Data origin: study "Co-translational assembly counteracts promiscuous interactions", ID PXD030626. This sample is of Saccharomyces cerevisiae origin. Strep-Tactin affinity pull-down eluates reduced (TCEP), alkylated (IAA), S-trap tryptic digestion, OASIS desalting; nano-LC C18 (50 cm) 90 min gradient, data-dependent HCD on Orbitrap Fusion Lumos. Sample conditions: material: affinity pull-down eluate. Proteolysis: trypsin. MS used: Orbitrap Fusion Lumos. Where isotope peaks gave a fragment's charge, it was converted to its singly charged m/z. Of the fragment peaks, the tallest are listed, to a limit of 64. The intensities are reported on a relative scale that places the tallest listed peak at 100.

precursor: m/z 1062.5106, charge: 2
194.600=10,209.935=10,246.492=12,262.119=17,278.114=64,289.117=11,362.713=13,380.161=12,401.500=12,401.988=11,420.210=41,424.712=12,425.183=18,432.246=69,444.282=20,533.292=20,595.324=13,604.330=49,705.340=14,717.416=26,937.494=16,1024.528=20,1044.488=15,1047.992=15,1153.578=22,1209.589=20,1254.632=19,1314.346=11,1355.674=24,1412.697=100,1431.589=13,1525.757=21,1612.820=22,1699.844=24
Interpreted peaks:
y4 420.21
y5 533.29
y6 604.33
y7 717.42
y9 937.49
y10 1024.53
y11 1153.58
y12 1254.63
y13 1355.67
y14 1412.70
y15 1525.76
y16 1612.82
y17 1699.84
b2 278.11
b3 425.18
int NF 262.12
Candidate peptides:
1) YNFSSIGTTESGYIAIGSEK, 0.99
Mods: none
Chemical formula: C94H142N22O34
Calculated monoisotopic mass: 2123.0059 Da
Error: +0.4 ppm
Matched intensity: 63%
Bond coverage: 14 of 19
Protein match: Vacuolar import and degradation protein 27 (VID27, P40157)
Location: 566-585
Protein's organism: Saccharomyces cerevisiae
Order not fixed by the main ion series: Y1-N2, G12-Y13, G17-K20